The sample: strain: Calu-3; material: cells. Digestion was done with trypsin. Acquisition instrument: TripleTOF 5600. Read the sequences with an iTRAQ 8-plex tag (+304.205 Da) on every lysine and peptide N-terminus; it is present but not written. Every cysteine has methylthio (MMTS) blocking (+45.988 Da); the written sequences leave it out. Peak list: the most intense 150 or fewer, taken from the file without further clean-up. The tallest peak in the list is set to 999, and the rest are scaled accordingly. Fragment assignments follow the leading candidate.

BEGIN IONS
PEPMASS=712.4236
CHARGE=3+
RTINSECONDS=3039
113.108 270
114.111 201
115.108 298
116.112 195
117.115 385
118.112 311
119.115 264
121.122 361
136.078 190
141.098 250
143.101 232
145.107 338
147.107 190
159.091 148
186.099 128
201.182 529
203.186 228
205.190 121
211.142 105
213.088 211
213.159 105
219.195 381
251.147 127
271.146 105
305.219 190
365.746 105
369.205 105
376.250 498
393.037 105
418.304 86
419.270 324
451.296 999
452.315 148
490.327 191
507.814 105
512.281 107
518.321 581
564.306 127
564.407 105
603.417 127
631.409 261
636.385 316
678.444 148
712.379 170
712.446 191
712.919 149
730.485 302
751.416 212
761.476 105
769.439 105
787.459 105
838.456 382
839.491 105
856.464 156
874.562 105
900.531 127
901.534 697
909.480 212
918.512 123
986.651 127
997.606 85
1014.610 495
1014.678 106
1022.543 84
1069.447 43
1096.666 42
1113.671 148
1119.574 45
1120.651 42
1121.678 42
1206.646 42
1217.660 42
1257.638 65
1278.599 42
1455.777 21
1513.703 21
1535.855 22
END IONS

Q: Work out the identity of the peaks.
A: 113.108 (reporter); 114.111 (reporter); 115.108 (reporter); 116.112 (reporter); 117.115 (reporter); 118.112 (reporter); 119.115 (reporter); 121.122 (reporter); 490.327 (a2); 518.321 (b2); 603.417 (a3); 631.409 (b3); 636.385 (y3); 730.485 (b4); 751.416 (y4); 838.456 (y5); 901.534 (b6); 909.480 (y6); 997.606 (b7-NH3); 1014.610 (b7); 1096.666 (b8-NH3); 1113.671 (b8)

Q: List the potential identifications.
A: NVIVNGLVLASDGQK (high)

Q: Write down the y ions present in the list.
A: y3, y4, y5 and y6.